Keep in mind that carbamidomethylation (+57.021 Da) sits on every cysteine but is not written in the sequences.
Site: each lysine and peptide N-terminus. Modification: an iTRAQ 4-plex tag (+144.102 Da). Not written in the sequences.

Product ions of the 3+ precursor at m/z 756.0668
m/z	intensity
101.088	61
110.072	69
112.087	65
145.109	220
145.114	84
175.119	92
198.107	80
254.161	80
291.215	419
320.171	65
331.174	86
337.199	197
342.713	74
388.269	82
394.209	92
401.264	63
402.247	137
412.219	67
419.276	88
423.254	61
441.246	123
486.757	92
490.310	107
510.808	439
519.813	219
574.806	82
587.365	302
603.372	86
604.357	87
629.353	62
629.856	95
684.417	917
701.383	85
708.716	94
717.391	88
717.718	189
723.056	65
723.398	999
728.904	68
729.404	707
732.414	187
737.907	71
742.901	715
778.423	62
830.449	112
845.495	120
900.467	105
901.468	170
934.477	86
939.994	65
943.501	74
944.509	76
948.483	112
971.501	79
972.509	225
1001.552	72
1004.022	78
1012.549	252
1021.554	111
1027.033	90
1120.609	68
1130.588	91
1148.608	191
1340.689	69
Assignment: GEKELSSEPRT[Phospho]PPAQK - 99%
Modified residues: phosphorylation on T11; Theoretical neutral mass: 2265.1731 Da; Error: +2.4 ppm; Share of listed intensity explained: 47%; From protein: Microtubule-associated protein 1A (Map1a, Q9QYR6); Species: Mus musculus; Observed mass: 2265.179 Da
Peak identities: 112.087 [imm R-17] | 145.109 [whole tag] | 254.161 [PR internal] | 291.215 [y1] | 331.174 [b2] | 342.713 [y5^2] | 394.209 [PPAQ internal] | 401.264 [y2-18] | 402.247 [y2-17] | 419.276 [y2] | 423.254 [b5^2] | 490.310 [y3] | 510.808 [y8-98^2] | 574.806 [b8^2] | 587.365 [y4] | 603.372 [b3] | 684.417 [y5] | 701.383 [b10^2] | 732.414 [b4] | 742.901 [b11-98^2] | 845.495 [b5] | 1001.552 [b7-18] | 1120.609 [a8] | 1130.588 [b8-18] | 1148.608 [b8]

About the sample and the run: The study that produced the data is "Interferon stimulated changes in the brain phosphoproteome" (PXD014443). Organism: Mus musculus. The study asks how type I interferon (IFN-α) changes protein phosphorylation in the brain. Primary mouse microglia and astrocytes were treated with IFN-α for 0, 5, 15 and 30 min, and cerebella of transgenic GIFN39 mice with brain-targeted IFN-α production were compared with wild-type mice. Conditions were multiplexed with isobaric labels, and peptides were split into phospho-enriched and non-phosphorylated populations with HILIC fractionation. The sample: material: primary astrocytes; extract: singly phosphorylated peptides; fraction: 2. Cleavage enzyme: trypsin. Analysis was carried out on Q Exactive.